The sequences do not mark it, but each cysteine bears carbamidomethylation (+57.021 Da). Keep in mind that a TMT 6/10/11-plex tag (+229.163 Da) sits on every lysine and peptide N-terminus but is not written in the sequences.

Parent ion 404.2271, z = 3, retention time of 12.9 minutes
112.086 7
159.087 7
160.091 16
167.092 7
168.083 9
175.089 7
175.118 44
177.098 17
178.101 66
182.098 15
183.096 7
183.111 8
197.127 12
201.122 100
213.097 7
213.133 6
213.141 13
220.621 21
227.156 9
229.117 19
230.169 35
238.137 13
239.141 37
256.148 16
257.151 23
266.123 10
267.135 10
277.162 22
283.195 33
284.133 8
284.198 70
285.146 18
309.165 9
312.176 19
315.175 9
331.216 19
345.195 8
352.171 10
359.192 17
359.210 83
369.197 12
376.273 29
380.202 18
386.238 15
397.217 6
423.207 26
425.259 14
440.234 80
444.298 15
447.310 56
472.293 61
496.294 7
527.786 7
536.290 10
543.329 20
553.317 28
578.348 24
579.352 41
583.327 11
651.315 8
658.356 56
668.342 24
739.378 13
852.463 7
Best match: EVAELQHR, probability 95%
Modified residues: only the fixed ones
Molecular formula: C49[13C]4H88N15[15N]O16
Theoretical neutral mass: 1209.6669 Da
Cleavages seen: 5 of 7
Annotation: [(112.086, "imm R-NH3"), (175.118, "y_1"), (220.621, "y_3++"), (230.169, "intact tag"), (277.162, "y_4++"), (312.176, "y_2"), (331.216, "a_1"), (359.210, "b_1"), (423.207, "y_3-NH3"), (440.234, "y_3"), (536.290, "y_4-NH3"), (553.317, "y_4"), (658.356, "b_4"), (852.463, "y_7")]

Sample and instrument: Cleavage enzyme: trypsin. Fragmentation = HCD.